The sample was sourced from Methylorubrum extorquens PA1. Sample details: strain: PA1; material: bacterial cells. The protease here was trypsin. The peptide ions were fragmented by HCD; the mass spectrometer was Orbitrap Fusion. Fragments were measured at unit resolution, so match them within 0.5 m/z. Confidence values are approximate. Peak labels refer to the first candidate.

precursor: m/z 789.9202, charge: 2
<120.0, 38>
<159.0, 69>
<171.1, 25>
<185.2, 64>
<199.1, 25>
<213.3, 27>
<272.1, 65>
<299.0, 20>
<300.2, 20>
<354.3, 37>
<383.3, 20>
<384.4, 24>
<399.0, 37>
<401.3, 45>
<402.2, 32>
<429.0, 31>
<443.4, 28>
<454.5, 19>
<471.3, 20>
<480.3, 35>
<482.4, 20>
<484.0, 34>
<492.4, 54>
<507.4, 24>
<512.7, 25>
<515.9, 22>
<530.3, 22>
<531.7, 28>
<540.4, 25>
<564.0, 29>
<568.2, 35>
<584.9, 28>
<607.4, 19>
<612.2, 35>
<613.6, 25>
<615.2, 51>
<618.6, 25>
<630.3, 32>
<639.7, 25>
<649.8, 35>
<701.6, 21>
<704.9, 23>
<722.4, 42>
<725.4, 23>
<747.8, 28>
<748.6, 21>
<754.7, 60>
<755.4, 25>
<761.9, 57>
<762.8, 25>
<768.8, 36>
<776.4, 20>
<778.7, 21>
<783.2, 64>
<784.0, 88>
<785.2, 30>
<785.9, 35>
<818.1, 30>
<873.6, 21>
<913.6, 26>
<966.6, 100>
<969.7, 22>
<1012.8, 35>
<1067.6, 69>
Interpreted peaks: y4 = 492.4 | y5 = 607.4 | y6 = 754.7 | y8 = 966.6 | y8^2 = 484.0 | y9 = 1067.6 | b2 = 213.3 | b5 = 613.6 | a2 = 185.2 | immonium F = 120.0 | immonium W = 159.0
Possible identities:
1. IVWLTPDFDGLFR 0.99
PTMs: none
Chemical formula: C77H111N17O19
Calculated monoisotopic mass: 1577.8242 Da
Backbone bonds with an ion: 6 of 12
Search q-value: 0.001
Source protein: DNA replication and repair protein RecF (recF, A0A2N9AHT3)
Location: 515-527
Observed mass: 1577.826 Da